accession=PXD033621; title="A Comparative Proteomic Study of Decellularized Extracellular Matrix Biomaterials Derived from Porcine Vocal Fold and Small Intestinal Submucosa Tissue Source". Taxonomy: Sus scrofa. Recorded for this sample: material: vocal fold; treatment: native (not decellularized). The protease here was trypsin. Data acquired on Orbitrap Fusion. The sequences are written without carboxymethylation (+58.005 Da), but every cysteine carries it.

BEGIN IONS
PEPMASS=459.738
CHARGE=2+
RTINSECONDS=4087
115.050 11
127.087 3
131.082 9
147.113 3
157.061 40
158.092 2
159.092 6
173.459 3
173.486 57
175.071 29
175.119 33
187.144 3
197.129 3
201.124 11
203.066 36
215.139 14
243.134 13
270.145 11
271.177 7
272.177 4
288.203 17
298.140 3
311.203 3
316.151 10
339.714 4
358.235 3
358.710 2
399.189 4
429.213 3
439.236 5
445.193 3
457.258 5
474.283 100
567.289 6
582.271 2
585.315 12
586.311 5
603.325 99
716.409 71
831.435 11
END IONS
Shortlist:
1. SDLEWLR	confident
Modified residues: none
Intensity explained: 72%
Bond coverage: 6 of 6
Precursor neutral mass: 917.461 Da
What each peak is:
- 175.12: y1
- 288.20: y2
- 474.28: y3
- 603.33: y4
- 716.41: y5
- 358.71: y5(2+)
- 831.44: y6
- 203.07: b2
- 316.15: b3
- 445.19: b4
- 158.09: y1-NH3
- 271.18: y2-NH3
- 457.26: y3-NH3
- 585.32: y4-H2O
- 298.14: b3-H2O
- 175.07: a2
- 215.14: int. LE-CO
- 243.13: int. LE
- 429.21: int. LEW
- 159.09: immonium W